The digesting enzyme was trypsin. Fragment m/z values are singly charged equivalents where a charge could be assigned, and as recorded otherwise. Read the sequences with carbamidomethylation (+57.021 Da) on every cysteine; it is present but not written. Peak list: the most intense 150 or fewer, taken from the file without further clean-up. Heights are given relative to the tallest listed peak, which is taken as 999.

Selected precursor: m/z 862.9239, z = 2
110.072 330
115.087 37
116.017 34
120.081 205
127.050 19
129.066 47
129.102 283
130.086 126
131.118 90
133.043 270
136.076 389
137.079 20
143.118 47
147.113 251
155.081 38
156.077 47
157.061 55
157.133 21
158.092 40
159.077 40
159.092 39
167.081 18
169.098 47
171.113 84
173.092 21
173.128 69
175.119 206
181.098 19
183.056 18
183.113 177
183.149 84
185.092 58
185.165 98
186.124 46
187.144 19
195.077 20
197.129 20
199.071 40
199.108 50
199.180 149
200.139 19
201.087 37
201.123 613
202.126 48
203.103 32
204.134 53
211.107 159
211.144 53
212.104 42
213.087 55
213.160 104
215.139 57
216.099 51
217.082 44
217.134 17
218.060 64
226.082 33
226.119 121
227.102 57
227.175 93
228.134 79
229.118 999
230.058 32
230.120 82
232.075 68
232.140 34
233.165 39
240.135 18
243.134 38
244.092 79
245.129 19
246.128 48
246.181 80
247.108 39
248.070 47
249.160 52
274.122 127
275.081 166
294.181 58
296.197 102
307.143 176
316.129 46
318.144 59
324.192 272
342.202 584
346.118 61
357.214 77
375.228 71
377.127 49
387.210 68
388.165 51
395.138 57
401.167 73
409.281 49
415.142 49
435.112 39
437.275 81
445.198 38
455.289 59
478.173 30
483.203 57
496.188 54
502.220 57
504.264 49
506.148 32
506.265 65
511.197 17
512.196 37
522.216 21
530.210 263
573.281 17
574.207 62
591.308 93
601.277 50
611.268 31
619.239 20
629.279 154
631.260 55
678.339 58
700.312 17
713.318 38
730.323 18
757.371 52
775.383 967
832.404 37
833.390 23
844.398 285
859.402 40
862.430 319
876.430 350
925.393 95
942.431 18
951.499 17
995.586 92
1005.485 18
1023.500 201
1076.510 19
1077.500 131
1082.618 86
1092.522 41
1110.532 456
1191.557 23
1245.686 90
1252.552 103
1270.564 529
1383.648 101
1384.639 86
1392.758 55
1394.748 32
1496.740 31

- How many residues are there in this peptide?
  A total of 15 residues.

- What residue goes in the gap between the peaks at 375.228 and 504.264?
  Difference 129.036, in line with glutamate (E) (residue mass 129.043).

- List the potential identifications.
  EVLLCSFTPSSEEVK (99%)

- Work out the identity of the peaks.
  229.118 → b2
775.383 → y7
201.123 → a2
342.202 → b3
1270.564 → y11
1110.532 → y10
876.430 → y8
129.102 → y1-H2O
324.192 → b3-H2O
133.043 → C(cam) immonium
530.210 → int PSSEE
147.113 → y1
120.081 → F immonium
1023.500 → y9
211.107 → b2-H2O
629.279 → int PSSEEV
199.180 → int LL-CO
274.122 → int LC
130.086 → y1-NH3
213.160 → int VL
1252.552 → y11-H2O
1383.648 → y12
185.165 → int VL-CO
227.175 → int LL
1384.639 → y12 isotope
171.113 → int TP-CO
230.120 → b2 isotope
437.275 → b4-H2O
246.181 → y2
357.214 → y3-H2O
401.167 → int PSSE
375.228 → y3
455.289 → b4
185.092 → int PS
395.138 → int CSF
496.188 → int CSFT
757.371 → y7-H2O
199.108 → int TP
377.127 → int CSF-H2O
504.264 → y4
246.128 → int LC-CO
202.126 → a2 isotope
248.070 → int CS
217.082 → int SE
1092.522 → y10-H2O
859.402 → y8-NH3
199.071 → int SE-H2O
230.058 → int CS-H2O
1496.740 → y13
181.098 → int TP-H2O
167.081 → int PS-H2O
1005.485 → y9-H2O